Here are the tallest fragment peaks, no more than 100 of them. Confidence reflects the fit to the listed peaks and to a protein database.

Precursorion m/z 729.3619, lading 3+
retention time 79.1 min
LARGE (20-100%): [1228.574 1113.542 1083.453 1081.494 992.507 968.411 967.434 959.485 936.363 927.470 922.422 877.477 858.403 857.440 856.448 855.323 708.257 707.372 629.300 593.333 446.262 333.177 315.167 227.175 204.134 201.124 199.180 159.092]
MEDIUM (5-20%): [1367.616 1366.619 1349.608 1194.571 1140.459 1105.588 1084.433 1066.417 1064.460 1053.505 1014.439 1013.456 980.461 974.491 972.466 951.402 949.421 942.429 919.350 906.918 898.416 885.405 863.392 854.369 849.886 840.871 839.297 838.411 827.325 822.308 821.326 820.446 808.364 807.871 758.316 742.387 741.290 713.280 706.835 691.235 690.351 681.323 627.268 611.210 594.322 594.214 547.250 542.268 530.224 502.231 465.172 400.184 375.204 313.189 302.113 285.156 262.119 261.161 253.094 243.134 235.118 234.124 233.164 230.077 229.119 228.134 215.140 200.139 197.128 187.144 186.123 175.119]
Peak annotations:
y2+: 204.134
y3+: 333.177
y4+: 446.262
y5+: 593.333
y6+: 707.372
y7+: 820.446
y8+: 877.477
y9+: 992.507
y10+: 1105.588
y15++: 858.403
y16++: 906.918
y17++: 980.461
b2+: 227.175
b7+: 838.411
b9+: 1081.494
b10+: 1194.571
b12+: 1366.619
b16++: 927.470
y2-H2O+: 186.123
y3-H2O+: 315.167
y6-NH3+: 690.351
y9-H2O+: 974.491
y15-NH3++: 849.886
y16-NH3++: 898.416
b9-NH3+: 1064.460
b12-NH3+: 1349.608
a2+: 199.180
a9+: 1053.505
int NL-CO: 200.139
int LD-CO: 201.124
int LE-CO: 215.140
int NL: 228.134
int LD: 229.119
int LF-CO: 233.164
int NF-CO: 234.124
int PH: 235.118
int LE: 243.134
int HD: 253.094
int LF: 261.161
int NF: 262.119
int GLN: 285.156
int LNF: 375.204
int NLDG: 400.184
int PHDD: 465.172
int PHDDE: 594.214
int PHDDEN: 708.257
b12+ isotope: 1367.616
Top hit: LLFPHDDENLDGLNFLEGK, probability 99%
PTMs: none
Calculated monoisotopic mass: 2185.0691 Da
Precursor error: -2.4 ppm
Matched intensity: 61%
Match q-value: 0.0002
Source protein: Glucose-6-phosphate isomerase (pgi, D8DW79)
Protein positions: 338-356
Taxon: Segatella baroniae
Order not fixed by the main ion series: H5-D7, E8-N9, G18-K19

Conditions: Species of origin: Segatella baroniae B14. Recorded for this sample: strain: B14; material: cells; medium: M2-B. Digestion: trypsin. Instrument: Q Exactive HF, HCD.